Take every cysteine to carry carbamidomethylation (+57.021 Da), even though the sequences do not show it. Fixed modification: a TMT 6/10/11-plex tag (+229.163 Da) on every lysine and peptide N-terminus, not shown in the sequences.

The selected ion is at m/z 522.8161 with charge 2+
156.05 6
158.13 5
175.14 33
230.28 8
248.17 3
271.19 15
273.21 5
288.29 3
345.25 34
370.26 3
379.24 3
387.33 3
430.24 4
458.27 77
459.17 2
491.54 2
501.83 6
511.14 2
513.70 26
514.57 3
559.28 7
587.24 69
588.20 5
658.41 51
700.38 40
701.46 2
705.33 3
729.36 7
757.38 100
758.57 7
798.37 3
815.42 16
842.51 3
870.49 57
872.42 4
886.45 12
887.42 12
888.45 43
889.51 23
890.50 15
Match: DLEAVLR, very high, 99%
Elemental formula: C43[13C]4H82N11[15N]O14
Monoisotopic mass: 1043.6178 Da
Error: -0.1 ppm
Share of listed intensity explained: 76%
Bonds covered: 4 of 6
Species: Paratrimastix pyriformis
Annotated peaks:
757.38	b5
458.27	y4 or b2
587.24	y5 or b3
870.49	b6
658.41	b4
700.38	y6
345.25	b1
175.14	y1
513.70	prec-H2O++
271.19	y2-NH3
559.28	a3
758.57	b5 13C
729.36	a5
158.13	y1-NH3
430.24	a2
288.29	y2
370.26	y3-NH3
387.33	y3
842.51	a6
701.46	y6 13C

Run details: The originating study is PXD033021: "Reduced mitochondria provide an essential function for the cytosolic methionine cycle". Sampled organism(s): Paratrimastix pyriformis. Recorded for this sample: material: cells; tmt channels: differential centrifugation subcellular fractions (LOPIT). Digestion was done with trypsin. Mass spectrometer Orbitrap Fusion, fragmentation CID. Fragments were measured at unit resolution, so match them within 0.5 m/z.